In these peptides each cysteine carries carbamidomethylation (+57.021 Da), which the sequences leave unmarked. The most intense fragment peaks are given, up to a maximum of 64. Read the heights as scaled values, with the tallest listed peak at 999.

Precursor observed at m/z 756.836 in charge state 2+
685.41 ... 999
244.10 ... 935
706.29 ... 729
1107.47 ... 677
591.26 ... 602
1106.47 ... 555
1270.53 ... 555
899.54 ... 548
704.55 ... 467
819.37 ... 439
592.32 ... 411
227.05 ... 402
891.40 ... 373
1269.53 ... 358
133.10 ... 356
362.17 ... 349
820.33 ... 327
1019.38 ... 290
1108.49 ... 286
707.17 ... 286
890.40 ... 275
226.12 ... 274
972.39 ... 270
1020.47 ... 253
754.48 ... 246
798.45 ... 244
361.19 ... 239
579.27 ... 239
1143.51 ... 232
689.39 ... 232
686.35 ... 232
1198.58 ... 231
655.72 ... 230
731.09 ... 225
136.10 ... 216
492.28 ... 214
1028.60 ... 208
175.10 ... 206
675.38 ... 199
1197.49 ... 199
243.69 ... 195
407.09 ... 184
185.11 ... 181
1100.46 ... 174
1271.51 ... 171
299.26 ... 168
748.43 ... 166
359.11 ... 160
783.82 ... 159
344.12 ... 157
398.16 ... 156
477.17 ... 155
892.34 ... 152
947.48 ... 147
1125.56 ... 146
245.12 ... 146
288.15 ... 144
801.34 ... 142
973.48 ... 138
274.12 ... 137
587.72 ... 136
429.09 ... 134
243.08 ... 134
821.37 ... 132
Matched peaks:
- immonium Y, 136.10
- y1, 175.10
- b2-18, 226.12
- b2-17, 227.05
- b2, 244.10
- y3-17, 344.12
- y3, 361.19
- b3, 407.09
- b4-17, 477.17
- y4, 492.28
- y5, 591.26
- y6, 706.29
- y6 iso1, 707.17
- y7-18, 801.34
- y7, 819.37
- y8, 890.40
- y9, 1019.38
- y10, 1106.47
- y11, 1269.53
Shortlist:
1. DQYSEAIDVMGER [secure]
Molecular formula: C62H97N17O25S | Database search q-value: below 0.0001 | From protein: Uncharacterized protein (Tery_2286, Q112R3) | Organism: Trichodesmium erythraeum | Neutral mass: 1511.657 Da

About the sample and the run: The material is from Trichodesmium erythraeum IMS101. The sample: strain: IMS101. Protease used: trypsin. Data were collected on Orbitrap Fusion. Fragment tolerance: 0.5 m/z.